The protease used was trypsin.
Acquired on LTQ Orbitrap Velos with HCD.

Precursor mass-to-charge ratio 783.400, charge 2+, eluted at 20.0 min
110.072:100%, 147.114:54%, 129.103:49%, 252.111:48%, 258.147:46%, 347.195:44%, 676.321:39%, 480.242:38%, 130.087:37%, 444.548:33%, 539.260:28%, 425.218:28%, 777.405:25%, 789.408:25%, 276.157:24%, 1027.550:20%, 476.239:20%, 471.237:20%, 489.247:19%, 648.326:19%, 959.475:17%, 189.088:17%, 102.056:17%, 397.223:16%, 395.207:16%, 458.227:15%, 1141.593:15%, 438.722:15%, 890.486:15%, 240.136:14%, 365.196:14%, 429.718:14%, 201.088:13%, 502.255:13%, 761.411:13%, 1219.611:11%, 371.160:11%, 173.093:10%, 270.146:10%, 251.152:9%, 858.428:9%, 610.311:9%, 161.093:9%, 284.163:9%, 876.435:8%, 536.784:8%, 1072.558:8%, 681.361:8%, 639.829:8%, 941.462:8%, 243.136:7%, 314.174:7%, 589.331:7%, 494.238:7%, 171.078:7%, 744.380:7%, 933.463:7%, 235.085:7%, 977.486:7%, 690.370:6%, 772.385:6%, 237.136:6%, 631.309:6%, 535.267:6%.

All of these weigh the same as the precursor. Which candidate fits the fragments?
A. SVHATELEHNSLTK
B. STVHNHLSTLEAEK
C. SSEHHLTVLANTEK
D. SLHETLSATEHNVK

Choose B, STVHNHLSTLEAEK. For the b and y ions, the match counts are 2 for A, 22 for B, 2 for C and 3 for D.

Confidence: very strong
Ion assignments: 102.056 imm(E); 110.072 imm(H); 129.103 y1-H2O; 130.087 y1-NH3; 147.114 y1; 161.093 a2; 171.078 b2-H2O; 173.093 int EA-CO; 189.088 b2; 201.088 int EA; 237.136 int VH; 243.136 int LE; 251.152 int HL; 252.111 int HN; 258.147 y2-H2O; 270.146 b3-H2O; 276.157 y2; 314.174 int LEA; 347.195 y3; 365.196 int NHL; 395.207 b7++; 397.223 a4; 425.218 b4; 429.718 b8-H2O++; 438.722 b8++; 458.227 y4-H2O; 476.239 y4; 480.242 b9-H2O++; 489.247 b9++; 502.255 int HNHL; 536.784 b10-H2O++; 539.260 b5; 610.311 b11++; 639.829 y11++; 648.326 a6; 676.321 b6; 690.370 y6; 761.411 a7; 772.385 b7-NH3; 777.405 y7; 789.408 b7; 858.428 b8-H2O; 876.435 b8; 890.486 y8; 959.475 b9-H2O; 977.486 b9; 1027.550 y9; 1072.558 b10-H2O; 1141.593 y10; 1219.611 b11